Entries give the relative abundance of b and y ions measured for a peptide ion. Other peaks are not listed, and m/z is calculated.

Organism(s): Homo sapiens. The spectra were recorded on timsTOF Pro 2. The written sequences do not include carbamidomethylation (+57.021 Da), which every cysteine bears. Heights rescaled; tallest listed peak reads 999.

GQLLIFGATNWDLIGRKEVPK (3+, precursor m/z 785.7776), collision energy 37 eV
BEGIN PEAKS
[299.171, 394] (b3)
[412.255, 280] (b4)
[472.277, 93] (y4)
[520.335, 176] (y9²⁺)
[525.340, 175] (b5)
[600.372, 96] (y5)
[672.408, 208] (b6)
[727.909, 162] (y12²⁺)
[729.429, 132] (b7)
[756.473, 68] (y6)
[778.433, 162] (y13²⁺)
[813.494, 100] (y7)
[813.952, 157] (y14²⁺)
[842.462, 488] (y15²⁺)
[915.997, 685] (y16²⁺)
[926.578, 114] (y8)
[972.539, 999] (y17²⁺)
[1007.049, 276] (b18²⁺)
[1015.557, 135] (b10)
[1029.081, 221] (y18²⁺)
[1039.662, 75] (y9)
[1056.584, 157] (b19²⁺)
[1085.623, 899] (y19²⁺)
[1154.689, 148] (y10)
[1599.853, 105] (b15)
END PEAKS

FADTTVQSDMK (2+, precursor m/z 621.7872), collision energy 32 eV
BEGIN PEAKS
[219.113, 254] (b2)
[278.153, 254] (y2)
[334.140, 364] (b3)
[393.180, 313] (y3)
[435.187, 338] (b4)
[480.212, 343] (y4)
[536.235, 189] (b5)
[608.271, 616] (y5)
[635.304, 197] (b6)
[707.339, 259] (y6)
[763.362, 73] (b7)
[808.387, 502] (y7)
[909.435, 294] (y8)
[965.421, 227] (b9)
[1024.462, 999] (y9)
[1095.499, 302] (y10)
[1096.462, 151] (b10)
END PEAKS

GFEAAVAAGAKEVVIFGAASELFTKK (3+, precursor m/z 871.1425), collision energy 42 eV
BEGIN PEAKS
[334.140, 555] (b3)
[376.255, 583] (y3)
[476.214, 705] (b5)
[551.780, 999] (b12²⁺)
[575.282, 810] (b6)
[599.827, 599] (y11²⁺)
[650.848, 755] (b14²⁺)
[717.357, 527] (b8)
[765.451, 250] (y6)
[852.483, 522] (y7)
[923.520, 716] (y8)
[948.035, 483] (y18²⁺)
[994.557, 339] (y9)
[1019.073, 383] (y20²⁺)
[1051.578, 316] (y10)
[1102.553, 305] (b12)
[1104.125, 566] (y22²⁺)
[1198.647, 261] (y11)
[1201.621, 416] (b13)
[1300.690, 383] (b14)
[1311.731, 361] (y12)
[1413.774, 322] (b15)
[1638.910, 194] (y15)
END PEAKS

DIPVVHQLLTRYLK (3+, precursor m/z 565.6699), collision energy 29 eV
BEGIN PEAKS
[423.260, 236] (y3)
[586.351, 113] (y9²⁺)
[635.885, 329] (y10²⁺)
[680.409, 181] (y5)
[685.419, 305] (y11²⁺)
[733.946, 999] (y12²⁺)
[793.493, 78] (y6)
[906.577, 279] (y7)
[1034.636, 133] (y8)
[1171.695, 68] (y9)
[1270.763, 120] (y10)
END PEAKS

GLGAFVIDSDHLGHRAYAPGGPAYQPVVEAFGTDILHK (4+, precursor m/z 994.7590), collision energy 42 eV
BEGIN PEAKS
[284.172, 688] (y2)
[299.171, 608] (b4)
[313.187, 803] (y5²⁺)
[397.256, 666] (y3)
[446.240, 391] (b5)
[465.756, 760] (y8²⁺)
[545.308, 543] (b6)
[713.390, 340] (y13²⁺)
[726.414, 999] (y6)
[783.436, 659] (y7)
[930.504, 427] (y8)
[1000.018, 803] (y19²⁺)
[1001.541, 340] (y9)
[1046.522, 413] (b21²⁺)
[1112.537, 876] (b11)
[1130.584, 659] (y10)
[1212.098, 637] (b24²⁺)
[1229.652, 608] (y11)
[1276.127, 528] (b25²⁺)
[1374.188, 261] (b27²⁺)
[1425.774, 319] (y13)
END PEAKS

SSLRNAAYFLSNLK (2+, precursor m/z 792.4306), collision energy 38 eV
BEGIN PEAKS
[260.197, 999] (y2)
[374.240, 893] (y3)
[461.272, 515] (y4)
[574.356, 356] (y5)
[629.337, 530] (b6)
[721.424, 515] (y6)
[863.437, 711] (b8)
[1010.505, 394] (b9)
[1123.589, 447] (b10)
[1210.621, 507] (b11)
[1324.664, 818] (b12)
[1437.749, 356] (b13)
END PEAKS

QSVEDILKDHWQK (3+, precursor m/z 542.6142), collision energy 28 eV
BEGIN PEAKS
[461.251, 225] (y3)
[477.761, 559] (y7²⁺)
[534.303, 693] (y8²⁺)
[559.236, 110] (b5)
[591.817, 469] (y9²⁺)
[598.310, 139] (y4)
[656.338, 201] (y10²⁺)
[672.320, 291] (b6)
[676.336, 794] (b11²⁺)
[705.872, 621] (y11²⁺)
[713.337, 401] (y5)
[740.365, 999] (b12²⁺)
[749.388, 425] (y12²⁺)
[785.404, 287] (b7)
[841.432, 478] (y6)
[954.516, 359] (y7)
[1067.600, 311] (y8)
END PEAKS

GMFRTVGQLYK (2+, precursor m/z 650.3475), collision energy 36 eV
BEGIN PEAKS
[310.176, 999] (y2)
[423.260, 376] (y3)
[492.239, 438] (b4)
[551.319, 127] (y4)
[593.286, 220] (b5)
[608.340, 125] (y5)
[692.355, 202] (b6)
[707.409, 445] (y6)
[749.376, 151] (b7)
[808.456, 247] (y7)
[877.435, 765] (b8)
[964.557, 182] (y8)
[990.519, 657] (b9)
[1111.626, 129] (y9)
[1153.582, 336] (b10)
END PEAKS

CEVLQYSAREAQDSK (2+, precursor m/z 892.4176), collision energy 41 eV
BEGIN PEAKS
[349.172, 999] (y3)
[389.149, 587] (b3)
[630.292, 507] (b5)
[1154.544, 491] (y10)
[1282.602, 373] (y11)
[1550.690, 373] (b13)
END PEAKS

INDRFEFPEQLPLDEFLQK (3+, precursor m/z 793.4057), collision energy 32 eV
BEGIN PEAKS
[388.255, 206] (y3)
[461.725, 270] (b7²⁺)
[495.269, 784] (y8²⁺)
[499.262, 312] (b4)
[510.251, 333] (b8²⁺)
[535.324, 415] (y4)
[551.811, 336] (y9²⁺)
[574.772, 415] (b9²⁺)
[615.840, 321] (y10²⁺)
[638.801, 793] (b10²⁺)
[646.331, 257] (b5)
[664.366, 242] (y5)
[695.344, 357] (b11²⁺)
[728.888, 375] (y12²⁺)
[775.373, 157] (b6)
[779.393, 200] (y6)
[892.477, 375] (y7)
[922.442, 406] (b7)
[922.447, 515] (b15²⁺)
[989.530, 999] (y8)
[1102.614, 212] (y9)
[1133.063, 173] (y18²⁺)
[1148.537, 224] (b9)
[1276.596, 85] (b10)
[1389.680, 233] (b11)
END PEAKS

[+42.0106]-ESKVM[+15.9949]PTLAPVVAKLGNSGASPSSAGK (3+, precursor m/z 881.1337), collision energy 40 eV
BEGIN PEAKS
[275.171, 500] (y3)
[633.320, 423] (y7)
[704.357, 225] (y8)
[755.421, 63] (b14²⁺)
[813.944, 387] (y18²⁺)
[849.463, 999] (y19²⁺)
[906.005, 387] (y20²⁺)
[969.522, 554] (b19²⁺)
[1005.040, 400] (b20²⁺)
[1005.055, 270] (y22²⁺)
[1097.083, 378] (b22²⁺)
[1184.115, 675] (b24²⁺)
[1248.144, 261] (b26²⁺)
[1260.654, 243] (y14)
END PEAKS